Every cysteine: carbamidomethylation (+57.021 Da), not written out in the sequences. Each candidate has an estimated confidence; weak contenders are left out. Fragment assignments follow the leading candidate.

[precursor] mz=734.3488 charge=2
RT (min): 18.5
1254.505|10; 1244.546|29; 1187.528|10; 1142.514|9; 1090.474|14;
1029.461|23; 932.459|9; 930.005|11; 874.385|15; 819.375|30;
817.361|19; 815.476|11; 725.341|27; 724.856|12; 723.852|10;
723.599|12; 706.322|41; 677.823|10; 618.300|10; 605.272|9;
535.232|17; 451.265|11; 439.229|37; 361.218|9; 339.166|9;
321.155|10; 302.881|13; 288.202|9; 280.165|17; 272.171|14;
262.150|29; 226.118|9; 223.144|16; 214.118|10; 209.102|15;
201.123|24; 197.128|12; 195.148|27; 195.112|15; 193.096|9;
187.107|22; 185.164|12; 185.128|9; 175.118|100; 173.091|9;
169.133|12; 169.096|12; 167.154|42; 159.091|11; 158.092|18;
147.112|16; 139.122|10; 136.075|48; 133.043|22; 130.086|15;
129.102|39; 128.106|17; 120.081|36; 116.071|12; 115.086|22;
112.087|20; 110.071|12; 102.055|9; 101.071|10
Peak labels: none
Rank 1: not identified
Observed mass: 1466.683 Da

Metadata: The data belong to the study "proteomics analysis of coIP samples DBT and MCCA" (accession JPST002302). Taxon: Mus musculus. Conditions of this sample: genotype: wild type; treatment: anti-MCCA antibody pull-down. Protein cleavage by trypsin. MS2 spectra: HCD, acquired on Q Exactive.